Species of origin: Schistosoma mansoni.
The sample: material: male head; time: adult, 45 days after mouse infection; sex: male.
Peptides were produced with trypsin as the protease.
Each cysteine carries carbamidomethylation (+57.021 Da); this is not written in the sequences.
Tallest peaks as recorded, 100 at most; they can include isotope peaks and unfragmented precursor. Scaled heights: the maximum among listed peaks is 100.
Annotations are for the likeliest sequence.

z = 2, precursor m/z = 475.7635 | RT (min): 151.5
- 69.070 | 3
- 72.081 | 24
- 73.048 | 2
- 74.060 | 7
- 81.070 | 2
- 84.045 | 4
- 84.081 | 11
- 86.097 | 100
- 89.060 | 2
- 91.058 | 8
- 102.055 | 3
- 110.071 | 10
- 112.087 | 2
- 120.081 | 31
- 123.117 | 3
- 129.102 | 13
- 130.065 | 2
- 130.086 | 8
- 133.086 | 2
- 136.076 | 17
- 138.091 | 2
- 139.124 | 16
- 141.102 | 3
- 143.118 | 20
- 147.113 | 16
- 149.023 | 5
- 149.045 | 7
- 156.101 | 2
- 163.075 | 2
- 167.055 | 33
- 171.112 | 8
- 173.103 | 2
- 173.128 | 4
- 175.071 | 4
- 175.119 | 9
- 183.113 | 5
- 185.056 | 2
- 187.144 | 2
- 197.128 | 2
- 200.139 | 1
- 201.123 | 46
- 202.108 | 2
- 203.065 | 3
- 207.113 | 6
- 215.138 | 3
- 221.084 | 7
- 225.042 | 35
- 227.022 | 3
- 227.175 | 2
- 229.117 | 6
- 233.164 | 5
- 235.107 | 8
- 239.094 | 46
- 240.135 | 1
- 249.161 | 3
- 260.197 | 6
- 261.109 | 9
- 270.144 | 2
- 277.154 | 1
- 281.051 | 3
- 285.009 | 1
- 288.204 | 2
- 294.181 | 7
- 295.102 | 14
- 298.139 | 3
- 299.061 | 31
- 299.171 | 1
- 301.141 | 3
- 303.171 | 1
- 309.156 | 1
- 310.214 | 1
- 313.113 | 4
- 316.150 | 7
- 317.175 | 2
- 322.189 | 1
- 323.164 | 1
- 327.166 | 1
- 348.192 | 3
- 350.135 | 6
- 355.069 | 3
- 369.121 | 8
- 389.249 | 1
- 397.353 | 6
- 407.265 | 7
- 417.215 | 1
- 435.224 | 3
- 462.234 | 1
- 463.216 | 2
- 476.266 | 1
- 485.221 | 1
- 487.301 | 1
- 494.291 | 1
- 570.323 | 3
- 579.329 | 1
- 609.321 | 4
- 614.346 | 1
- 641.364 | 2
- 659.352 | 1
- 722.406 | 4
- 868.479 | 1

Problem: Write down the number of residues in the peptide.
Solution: Its length is 8 residues.

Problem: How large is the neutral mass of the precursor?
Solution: The calculation (m/z − 1.00728) × 2 returns 949.512 Da.

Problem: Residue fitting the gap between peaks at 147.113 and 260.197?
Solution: The residue matching the gap of 113.084 is leucine or isoleucine (L/I), residue mass 113.084.

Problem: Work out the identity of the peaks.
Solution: imm. K-NH3 = 84.081; imm. L/I = 86.097; imm. F = 120.081; y1-H2O = 129.102; y1-NH3 = 130.086; y1 = 147.113; a2 = 201.123; b2 = 229.117; y2 = 260.197; int. LSD-H2O = 298.139; int. LSD = 316.150; int. SDF = 350.135; y3 = 407.265; int. LSDF = 463.216; y5 = 609.321; y6 = 722.406

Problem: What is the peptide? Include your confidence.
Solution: DLLSDFIK
P(correct): 95%
Other candidates: nothing close

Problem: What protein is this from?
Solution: Small ribosomal subunit protein mS31 (G4VQ06), residues 68 to 75.

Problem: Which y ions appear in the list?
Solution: y1, y2, y3, y5 and y6.

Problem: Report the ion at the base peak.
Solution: m/z 86.097 is assigned as imm. L/I, that is, the immonium ion of leucine or isoleucine.